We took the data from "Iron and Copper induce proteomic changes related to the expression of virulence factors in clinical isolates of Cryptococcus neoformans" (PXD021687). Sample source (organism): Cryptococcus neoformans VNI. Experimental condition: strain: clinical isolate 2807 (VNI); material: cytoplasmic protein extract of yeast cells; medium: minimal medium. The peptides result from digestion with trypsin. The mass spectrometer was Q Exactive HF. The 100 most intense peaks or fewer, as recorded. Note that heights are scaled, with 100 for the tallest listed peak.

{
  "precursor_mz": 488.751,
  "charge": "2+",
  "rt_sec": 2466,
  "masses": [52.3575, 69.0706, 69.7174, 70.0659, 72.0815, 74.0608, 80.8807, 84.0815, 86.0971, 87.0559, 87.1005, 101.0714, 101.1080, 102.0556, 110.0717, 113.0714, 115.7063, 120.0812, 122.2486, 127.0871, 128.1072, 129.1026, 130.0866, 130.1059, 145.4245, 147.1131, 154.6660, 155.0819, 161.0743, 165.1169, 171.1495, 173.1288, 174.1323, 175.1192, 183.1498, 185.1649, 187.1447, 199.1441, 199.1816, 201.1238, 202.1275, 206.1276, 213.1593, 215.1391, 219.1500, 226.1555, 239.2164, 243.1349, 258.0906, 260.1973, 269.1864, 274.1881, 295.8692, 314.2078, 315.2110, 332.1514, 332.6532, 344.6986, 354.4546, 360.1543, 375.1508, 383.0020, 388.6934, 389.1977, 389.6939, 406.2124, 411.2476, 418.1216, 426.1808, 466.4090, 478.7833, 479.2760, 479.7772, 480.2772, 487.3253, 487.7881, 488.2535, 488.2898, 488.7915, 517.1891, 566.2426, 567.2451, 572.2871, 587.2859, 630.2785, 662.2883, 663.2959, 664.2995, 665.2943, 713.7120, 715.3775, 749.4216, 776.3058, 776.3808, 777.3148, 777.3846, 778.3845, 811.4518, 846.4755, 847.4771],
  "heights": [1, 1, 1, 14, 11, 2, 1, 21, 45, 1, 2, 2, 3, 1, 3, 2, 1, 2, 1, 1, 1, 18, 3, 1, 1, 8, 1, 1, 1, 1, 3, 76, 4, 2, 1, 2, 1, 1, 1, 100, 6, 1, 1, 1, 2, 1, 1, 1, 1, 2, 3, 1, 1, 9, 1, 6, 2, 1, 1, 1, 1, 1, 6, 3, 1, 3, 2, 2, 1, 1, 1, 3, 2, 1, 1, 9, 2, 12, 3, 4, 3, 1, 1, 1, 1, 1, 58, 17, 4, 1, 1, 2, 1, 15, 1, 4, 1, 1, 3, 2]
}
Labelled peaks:
147.11: y1 +K
406.21: y3 +C(+57.02)V
566.24: y4 +C(+57.02)
663.30: y5 +P
332.15: y5++
776.38: y6 +I
388.69: y6++
201.12: b2 +TV
314.21: b3 +I
129.10: y1-H2O
130.09: y1-NH3
74.06: a1
173.13: a2
185.16: int. VI-CO
213.16: int. VI
258.09: int. PC(+57.02)
418.12: int. PC(+57.02)C(+57.02)
517.19: int. PC(+57.02)C(+57.02)V
70.07: immonium P
72.08: immonium V
84.08: immonium K-NH3
86.10: immonium L/I
101.11: immonium K
87.10: immonium L/I isotope
130.11: y1-H2O isotope
174.13: a2 isotope
202.13: b2 isotope
315.21: b3 isotope
332.65: y5++ isotope
389.20: y6++ isotope
567.25: y4 isotope
664.30: y5 isotope
777.38: y6 isotope
778.38: y6 2nd isotope
Candidates:
1. TVIPC(+57.02)C(+57.02)VK, 99%
Theoretical neutral mass: 975.4882 Da
Cleavages seen: 5 of 7
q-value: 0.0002
Protein: Glutamate carboxypeptidase (CNAG_00176, J9VDE9)
Residues: 331-338
Organism: Cryptococcus neoformans
Observed mass: 975.487 Da
Residues the ladder does not order: T1-V2, C6-V7